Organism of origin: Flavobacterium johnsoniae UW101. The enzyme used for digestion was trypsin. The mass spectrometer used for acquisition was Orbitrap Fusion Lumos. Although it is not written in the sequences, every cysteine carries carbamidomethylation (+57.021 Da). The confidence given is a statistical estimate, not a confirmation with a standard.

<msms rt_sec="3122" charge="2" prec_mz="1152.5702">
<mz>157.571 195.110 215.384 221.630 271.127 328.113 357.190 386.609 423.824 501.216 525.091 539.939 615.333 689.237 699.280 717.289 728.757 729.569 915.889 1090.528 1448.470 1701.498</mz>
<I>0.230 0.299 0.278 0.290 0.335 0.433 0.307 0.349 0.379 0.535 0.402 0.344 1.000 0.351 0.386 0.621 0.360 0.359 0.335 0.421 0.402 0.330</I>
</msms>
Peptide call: [Acetyl]-LDTETDITALVFVNDPEIEK, low
Observed mass: 2303.126 Da
Peak identities: 271.127 [b2] | 501.216 [b4] | 615.333 [y5] | 699.280 [b6-18] | 717.289 [b6] | 1090.528 [y9]